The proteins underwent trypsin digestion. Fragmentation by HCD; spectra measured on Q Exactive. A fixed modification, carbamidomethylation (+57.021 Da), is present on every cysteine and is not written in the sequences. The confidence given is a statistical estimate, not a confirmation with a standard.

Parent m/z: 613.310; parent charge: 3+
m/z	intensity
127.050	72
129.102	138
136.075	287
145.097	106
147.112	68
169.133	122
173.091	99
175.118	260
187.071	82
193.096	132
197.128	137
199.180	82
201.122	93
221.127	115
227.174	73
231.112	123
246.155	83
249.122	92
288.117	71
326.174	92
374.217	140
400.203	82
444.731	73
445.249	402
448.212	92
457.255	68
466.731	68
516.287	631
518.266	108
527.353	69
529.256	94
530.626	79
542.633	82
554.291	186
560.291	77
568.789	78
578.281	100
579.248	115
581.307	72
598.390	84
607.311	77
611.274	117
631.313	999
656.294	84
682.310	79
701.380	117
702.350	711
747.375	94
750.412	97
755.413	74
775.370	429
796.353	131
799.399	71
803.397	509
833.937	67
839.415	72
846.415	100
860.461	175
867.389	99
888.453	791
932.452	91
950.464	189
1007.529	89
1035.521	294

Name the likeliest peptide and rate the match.
  GDSYRPVIFTADAAQAR - high, 99%

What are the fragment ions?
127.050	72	?
129.102	138	?
136.075	287	immonium Y
145.097	106	internal-TA-CO
147.112	68	?
169.133	122	internal-PV-CO
173.091	99	internal-TA
175.118	260	y1
187.071	82	internal-AD
193.096	132	?
197.128	137	internal-PV
199.180	82	?
201.122	93	?
221.127	115	internal-FT-CO
227.174	73	?
231.112	123	internal-FT-H2O
246.155	83	y2
249.122	92	internal-FT
288.117	71	internal-TAD
326.174	92	?
374.217	140	y3
400.203	82	?
444.731	73	b8^2+
445.249	402	y4
448.212	92	?
457.255	68	?
466.731	68	y9-H2O^2+
516.287	631	y5
518.266	108	b9^2+
527.353	69	?
529.256	94	?
530.626	79	?
542.633	82	?
554.291	186	?
560.291	77	?
568.789	78	b10^2+
578.281	100	?
579.248	115	b5
581.307	72	?
598.390	84	?
607.311	77	p-H2O^3+
611.274	117	?
631.313	999	y6
656.294	84	?
682.310	79	?
701.380	117	?
702.350	711	y7
747.375	94	a7
750.412	97	?
755.413	74	?
775.370	429	b7
796.353	131	?
799.399	71	?
803.397	509	y8
833.937	67	?
839.415	72	?
846.415	100	?
860.461	175	a8
867.389	99	?
888.453	791	b8
932.452	91	y9-H2O
950.464	189	y9
1007.529	89	a9
1035.521	294	b9

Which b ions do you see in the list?
b5, b7, b8, b9 and b10.

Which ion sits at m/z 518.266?
m/z 518.266, ion b9^2+, the first 9 residues (GDSYRPVIF), charge 2+.

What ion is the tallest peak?
The annotation at m/z 631.313 is y6, which stands for the last 6 residues (DAAQAR), charge 1+.

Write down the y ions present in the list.
y1, y2, y3, y4, y5, y6, y7, y8 and y9.